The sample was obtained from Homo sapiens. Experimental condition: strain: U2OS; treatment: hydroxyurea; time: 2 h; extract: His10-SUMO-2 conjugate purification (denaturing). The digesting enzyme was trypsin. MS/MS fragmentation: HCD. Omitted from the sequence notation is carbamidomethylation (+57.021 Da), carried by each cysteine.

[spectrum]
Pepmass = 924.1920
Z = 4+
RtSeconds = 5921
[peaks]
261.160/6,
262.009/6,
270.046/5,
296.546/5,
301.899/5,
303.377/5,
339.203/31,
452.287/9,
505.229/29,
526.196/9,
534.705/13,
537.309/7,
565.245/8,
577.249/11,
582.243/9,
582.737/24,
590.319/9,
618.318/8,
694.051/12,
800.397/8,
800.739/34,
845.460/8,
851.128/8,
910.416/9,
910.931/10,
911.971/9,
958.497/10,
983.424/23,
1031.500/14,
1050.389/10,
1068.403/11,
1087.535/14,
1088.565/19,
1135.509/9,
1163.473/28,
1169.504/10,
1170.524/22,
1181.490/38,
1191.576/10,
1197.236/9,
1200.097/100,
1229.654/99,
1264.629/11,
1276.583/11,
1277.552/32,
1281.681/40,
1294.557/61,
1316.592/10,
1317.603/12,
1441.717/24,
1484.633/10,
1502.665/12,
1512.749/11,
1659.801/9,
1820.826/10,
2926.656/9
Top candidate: EATDDGHNNNLLPQIIQCFACPNCFLLFSRK as its M+1 isotope (90%)
Modified residues: only the fixed ones | Formula: C160H246N46O49S3 | Intensity explained: 54% | Bonds covered: 10 of 30 | Protein match: E3 SUMO-protein ligase ZNF451 (ZNF451, Q9Y4E5) | Protein's organism: Homo sapiens | Precursor neutral mass: 3692.739 Da (M+1 peak)
What each peak is:
- 537.31: y4
- 1281.68: y10
- 1441.72: y11
- 1512.75: y12
- 1659.80: y13
- 910.42: y14 2+
- 1087.54: y17 2+
- 1200.10: y19 2+
- 800.40: y19 3+
- 1068.40: b10
- 534.71: b10 2+
- 1181.49: b11
- 1294.56: b12
- 1264.63: y10-NH3
- 1191.58: y19-NH3 2+
- 1050.39: b10-H2O
- 526.20: b10-NH3 2+
- 1163.47: b11-H2O
- 582.24: b11-H2O 2+
- 582.74: b11-NH3 2+
- 1277.55: b12-NH3
- 1502.67: b14-NH3
- 261.16: internal FL
- 339.20: internal LPQ
- 452.29: internal LLPQ